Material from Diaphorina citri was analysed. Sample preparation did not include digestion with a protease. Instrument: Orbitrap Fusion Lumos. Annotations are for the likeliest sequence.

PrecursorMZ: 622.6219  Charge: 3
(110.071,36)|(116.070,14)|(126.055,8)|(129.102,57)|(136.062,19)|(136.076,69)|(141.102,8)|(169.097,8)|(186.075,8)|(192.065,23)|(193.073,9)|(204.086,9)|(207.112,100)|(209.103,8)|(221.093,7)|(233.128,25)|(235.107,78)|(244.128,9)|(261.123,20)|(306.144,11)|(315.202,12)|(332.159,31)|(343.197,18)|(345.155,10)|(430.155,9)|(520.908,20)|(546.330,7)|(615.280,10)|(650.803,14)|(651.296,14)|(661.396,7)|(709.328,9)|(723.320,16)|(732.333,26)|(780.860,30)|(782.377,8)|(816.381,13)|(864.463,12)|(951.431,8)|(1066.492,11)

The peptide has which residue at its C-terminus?
Proline [P].

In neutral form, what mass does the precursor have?
It is 1864.844 Da, since (m/z − 1.00728) × 3 gives that value.

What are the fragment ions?
116.070 is y1 +P, 1066.492 is y10, 615.280 is y11^2 +Y, 650.803 is y12^2 +A, 732.333 is y13^2 +Y, 780.860 is y14^2 +P, 520.908 is y14^3, 816.381 is y15^2 +A, 235.107 is b2 +AY, 306.144 is b3 +A, 207.112 is a2, 141.102 is int AP-CO, 169.097 is int AP, 221.093 is int YG, 233.128 is int PY-CO, 261.123 is int PY, 332.159 is int YAP, 110.071 is immonium H, 136.076 is immonium Y

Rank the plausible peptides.
1. AYAPYAYGASKYYGSHP: 0.99